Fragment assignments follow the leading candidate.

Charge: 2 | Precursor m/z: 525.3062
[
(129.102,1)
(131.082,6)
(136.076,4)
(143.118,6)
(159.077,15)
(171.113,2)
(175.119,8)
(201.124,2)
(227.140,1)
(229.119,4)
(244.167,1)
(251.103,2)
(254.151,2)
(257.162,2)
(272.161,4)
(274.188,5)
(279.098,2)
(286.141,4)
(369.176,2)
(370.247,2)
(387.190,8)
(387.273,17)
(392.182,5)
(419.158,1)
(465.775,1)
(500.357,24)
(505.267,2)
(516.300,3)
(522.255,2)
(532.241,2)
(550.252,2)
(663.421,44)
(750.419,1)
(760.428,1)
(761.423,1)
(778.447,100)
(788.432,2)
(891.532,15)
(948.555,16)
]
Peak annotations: {"y(6)": 778.447, "y(5)": 663.421, "y(4)": 500.357, "y(3)": 387.273, "y(8)": 948.555, "b(2)": 159.077, "y(7)": 891.532, "y(1)": 175.119, "b(4)": 387.190, "a(2)": 131.082, "int(GI-CO)": 143.118, "int(IDY)": 392.182, "y(2)": 274.188, "b(3)": 272.161, "int(ID)": 229.119, "imm(Y)": 136.076, "int(GID)": 286.141, "precursor-H2O++": 516.300, "int(GI)": 171.113, "int(IDYI)": 505.267, "int(ID-CO)": 201.124, "int(DY)": 279.098, "y(3)-NH3": 370.247, "b(4)-H2O": 369.176, "y(2)-NH3": 257.162, "a(5)": 522.255, "b(5)": 550.252, "b(3)-H2O": 254.151, "b(5)-H2O": 532.241, "int(DY-CO)": 251.103, "y(6)-NH3": 761.423, "a(3)": 244.167, "y(8)-H2O++": 465.775}
Call: TGIDYIIVR
Reliability: 0.99
Modifications: none
Formula: C48H80N12O14
Calculated monoisotopic mass: 1048.5917 Da
Intensity explained: 97%
Protein match: 3-isopropylmalate dehydrogenase (leuB, Q6LZT4)
Position in protein: 104-112
Organism: Methanococcus maripaludis

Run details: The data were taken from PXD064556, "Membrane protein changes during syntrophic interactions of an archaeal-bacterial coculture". The study's record names Nitratidesulfovibrio vulgaris str. Hildenborough and Methanococcus maripaludis S2. The proteins underwent trypsin digestion. Data were collected with HCD fragmentation on Orbitrap Exploris 480.